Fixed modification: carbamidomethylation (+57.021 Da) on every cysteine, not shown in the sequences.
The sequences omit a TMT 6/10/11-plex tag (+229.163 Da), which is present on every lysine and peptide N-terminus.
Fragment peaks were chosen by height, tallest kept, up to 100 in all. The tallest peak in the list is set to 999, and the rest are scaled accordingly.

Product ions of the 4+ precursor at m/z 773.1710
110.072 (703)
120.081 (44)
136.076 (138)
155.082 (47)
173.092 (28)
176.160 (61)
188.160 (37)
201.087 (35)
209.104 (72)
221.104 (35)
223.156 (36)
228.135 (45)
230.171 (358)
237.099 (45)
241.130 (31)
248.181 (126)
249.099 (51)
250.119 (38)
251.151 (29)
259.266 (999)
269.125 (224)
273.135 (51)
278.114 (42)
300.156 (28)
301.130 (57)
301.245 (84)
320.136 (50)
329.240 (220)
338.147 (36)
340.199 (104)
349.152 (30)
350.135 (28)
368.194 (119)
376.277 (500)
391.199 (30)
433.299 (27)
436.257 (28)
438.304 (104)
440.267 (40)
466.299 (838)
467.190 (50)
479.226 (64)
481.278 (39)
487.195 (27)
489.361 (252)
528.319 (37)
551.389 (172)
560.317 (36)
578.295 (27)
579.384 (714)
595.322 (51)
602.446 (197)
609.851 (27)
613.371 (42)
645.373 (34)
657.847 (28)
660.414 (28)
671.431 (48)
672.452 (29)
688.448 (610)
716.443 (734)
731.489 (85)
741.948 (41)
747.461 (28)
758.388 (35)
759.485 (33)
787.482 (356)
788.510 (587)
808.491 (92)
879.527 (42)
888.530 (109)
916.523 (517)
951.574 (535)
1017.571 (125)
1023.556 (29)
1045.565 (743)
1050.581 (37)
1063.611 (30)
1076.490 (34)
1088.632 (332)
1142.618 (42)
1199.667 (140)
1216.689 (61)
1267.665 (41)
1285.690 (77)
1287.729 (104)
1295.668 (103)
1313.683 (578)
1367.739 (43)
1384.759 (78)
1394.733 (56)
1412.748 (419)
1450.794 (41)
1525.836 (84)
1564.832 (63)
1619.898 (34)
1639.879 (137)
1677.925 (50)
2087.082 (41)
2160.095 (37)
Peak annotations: 376.277 -> y1 +K; 489.361 -> y2 +I; 602.446 -> y3 +L; 731.489 -> y4 +E; 788.510 -> y5 +G; 951.574 -> y6 +Y; 1088.632 -> y7 +H; 1216.689 -> y8 +Q; 1287.729 -> y9 +A; 1450.794 -> y10 +Y; 1564.832 -> y11 +N; 1677.925 -> y12 +L; 329.240 -> b1 +V; 466.299 -> b2 +H; 579.384 -> b3 +I; 716.443 -> b4 +H; 787.482 -> b5 +A; 916.523 -> b6 +E; 1045.565 -> b7 +E; 1142.618 -> b8 +P; 1313.683 -> b10 +GN; 1412.748 -> b11 +V; 1525.836 -> b12 +L; 1639.879 -> b13 +N; 1199.667 -> y8-NH3; 1295.668 -> b10-H2O; 1394.733 -> b11-H2O; 301.245 -> a1; 438.304 -> a2; 551.389 -> a3; 688.448 -> a4; 759.485 -> a5; 888.530 -> a6; 1017.571 -> a7; 1285.690 -> a10; 1384.759 -> a11; 155.082 -> internal PG; 173.092 -> internal AE-CO; 201.087 -> internal AE; 209.104 -> internal HA; 223.156 -> internal HI-CO; 228.135 -> internal LN; 250.119 -> internal NY-CO; 251.151 -> internal HI; 269.125 -> internal PGN; 273.135 -> internal HY-CO; 278.114 -> internal NY; 300.156 -> internal GEL; 301.130 -> internal HY; 320.136 -> internal HAE-H2O; 338.147 -> internal HAE; 349.152 -> internal NYA; 350.135 -> internal YGE; 368.194 -> internal PGNV; 391.199 -> internal LNY; 467.190 -> internal HAEE; 481.278 -> internal PGNVL; 487.195 -> internal HYGE; 595.322 -> internal PGNVLN; 110.072 -> H immonium; 136.076 -> Y immonium; 230.171 -> tag ion
Likeliest peptide: VHIHAEEPGNVLNYAQHYGELIK
Confidence: 0.99
Backbone bonds with an ion: 21 of 22; Source protein: Protein YloV (yloV, O34751); Taxon: Bacillus subtilis; Order taken from the database: G9-N10

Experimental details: Material from Bacillus subtilis PY79 was analysed. Sample details: strain: PY79; material: mature spores; extract: high pH reversed-phase peptide fraction; fraction: 5. Digestion of the proteins employed trypsin. The mass spectrometer used for acquisition was Orbitrap Fusion.